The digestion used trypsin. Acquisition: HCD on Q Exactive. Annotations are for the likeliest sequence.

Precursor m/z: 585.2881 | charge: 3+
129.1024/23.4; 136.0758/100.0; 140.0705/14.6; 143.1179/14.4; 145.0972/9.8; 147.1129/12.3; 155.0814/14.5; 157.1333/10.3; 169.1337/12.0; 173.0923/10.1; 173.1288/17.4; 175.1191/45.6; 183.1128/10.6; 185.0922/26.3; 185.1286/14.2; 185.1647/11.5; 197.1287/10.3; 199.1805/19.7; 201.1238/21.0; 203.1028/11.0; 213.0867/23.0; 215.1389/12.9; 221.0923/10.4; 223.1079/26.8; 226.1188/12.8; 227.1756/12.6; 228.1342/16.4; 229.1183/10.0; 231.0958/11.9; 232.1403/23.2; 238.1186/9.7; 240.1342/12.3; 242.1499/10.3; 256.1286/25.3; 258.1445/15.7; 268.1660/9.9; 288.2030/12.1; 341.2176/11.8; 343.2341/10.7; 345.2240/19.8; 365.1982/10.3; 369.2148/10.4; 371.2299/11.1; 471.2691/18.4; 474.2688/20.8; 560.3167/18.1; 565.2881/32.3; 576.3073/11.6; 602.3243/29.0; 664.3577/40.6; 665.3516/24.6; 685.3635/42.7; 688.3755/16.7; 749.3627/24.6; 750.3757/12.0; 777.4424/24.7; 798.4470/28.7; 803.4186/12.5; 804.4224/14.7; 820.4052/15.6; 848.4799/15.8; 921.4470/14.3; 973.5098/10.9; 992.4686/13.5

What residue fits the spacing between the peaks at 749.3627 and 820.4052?
With a residue mass of 71.0371, alanine (A) matches the gap of 71.0425.

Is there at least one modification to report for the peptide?
Yes, record oxidation on M11.

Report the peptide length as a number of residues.
Residues: 16.

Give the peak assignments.
136.0758 = imm Y | 175.1191 = y1 | 203.1028 = a2 | 213.0867 = b2-H2O | 231.0958 = b2 | 232.1403 = y2 | 238.1186 = internal PSA-H2O | 256.1286 = internal PSA | 345.2240 = y3 | 369.2148 = internal PSAL | 474.2688 = y4 | 602.3243 = y5 | 685.3635 = y6-CH4SO | 749.3627 = y6 | 820.4052 = y7 | 921.4470 = y8 | 992.4686 = y9

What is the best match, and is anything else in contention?
ETPSALYATAM(+15.99)QELGR
Probability: 99%
Probably co-isolated: YGTALVFWGR [z=2] - 221.0923 = b2 | 565.2881 = y4 | 664.3577 = y5 | 777.4424 = y6 | 848.4799 = y7